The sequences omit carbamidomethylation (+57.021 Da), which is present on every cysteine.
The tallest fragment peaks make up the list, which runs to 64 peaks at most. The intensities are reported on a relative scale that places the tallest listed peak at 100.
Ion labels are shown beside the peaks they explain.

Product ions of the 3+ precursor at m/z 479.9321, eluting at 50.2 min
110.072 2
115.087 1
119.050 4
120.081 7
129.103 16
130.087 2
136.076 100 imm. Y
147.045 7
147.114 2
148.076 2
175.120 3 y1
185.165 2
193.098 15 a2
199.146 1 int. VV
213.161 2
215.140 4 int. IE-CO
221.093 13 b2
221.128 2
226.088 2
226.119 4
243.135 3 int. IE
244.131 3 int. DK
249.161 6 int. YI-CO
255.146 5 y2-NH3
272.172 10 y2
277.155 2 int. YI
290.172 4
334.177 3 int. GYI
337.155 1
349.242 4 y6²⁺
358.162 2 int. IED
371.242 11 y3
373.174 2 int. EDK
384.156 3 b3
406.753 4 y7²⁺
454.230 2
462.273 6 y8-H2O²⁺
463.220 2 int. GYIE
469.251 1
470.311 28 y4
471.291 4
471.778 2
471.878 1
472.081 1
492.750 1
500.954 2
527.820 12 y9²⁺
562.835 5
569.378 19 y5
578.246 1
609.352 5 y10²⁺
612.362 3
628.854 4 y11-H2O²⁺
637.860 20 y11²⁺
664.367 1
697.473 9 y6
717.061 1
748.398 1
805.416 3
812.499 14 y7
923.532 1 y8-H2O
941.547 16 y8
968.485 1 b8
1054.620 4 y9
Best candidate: YGYIEDKVVVPR (confidence 0.99)
Modifications: none; Elemental formula: C67H104N16O19; Explained intensity: 79%; Bonds covered: 11 of 11; Protein match: CD44 antigen (CD44, A0A6J0SQ52); Protein positions: 79-90; Precursor neutral mass: 1436.774 Da; Residues whose order the peaks leave open: none

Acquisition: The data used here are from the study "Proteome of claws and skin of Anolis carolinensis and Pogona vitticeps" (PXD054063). Organisms in this study: Anolis carolinensis and Pogona vitticeps. Digestion protease: trypsin. Setup: Orbitrap Exploris 480, HCD.